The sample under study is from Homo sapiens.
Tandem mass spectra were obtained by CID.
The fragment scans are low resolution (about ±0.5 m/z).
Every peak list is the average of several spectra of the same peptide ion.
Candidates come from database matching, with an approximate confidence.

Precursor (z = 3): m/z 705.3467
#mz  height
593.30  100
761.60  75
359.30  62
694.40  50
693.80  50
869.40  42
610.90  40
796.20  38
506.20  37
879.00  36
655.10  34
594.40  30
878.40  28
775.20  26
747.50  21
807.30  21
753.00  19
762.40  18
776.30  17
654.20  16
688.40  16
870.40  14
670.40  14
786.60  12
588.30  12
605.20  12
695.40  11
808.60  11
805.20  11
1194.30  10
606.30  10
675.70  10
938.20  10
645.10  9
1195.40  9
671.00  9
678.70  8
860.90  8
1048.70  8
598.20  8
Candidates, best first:
- M(ox)DQTLAVYQQILTSM(ox)PSR [0.99]
Bonds covered: 9 of 17; Protein match: Leptin (LEP, P41159); Order taken from the database: M1-L5, A6-V7, Y8-Q9, P16-R18
Peak annotations: y5 593.30, b13++ 761.60, y3 359.30, y6 694.40, b15-H2O++ 869.40, b14-H2O++ 796.20, y4 506.20, y5 M+1 594.40, b15++ 878.40, b7 775.20, y7 807.30, b11++ 654.20, y11++ 670.40, b5-NH3 588.30, b5 605.20, y6 M+1 695.40, b14++ 805.20, y9 1048.70, b10++ 598.20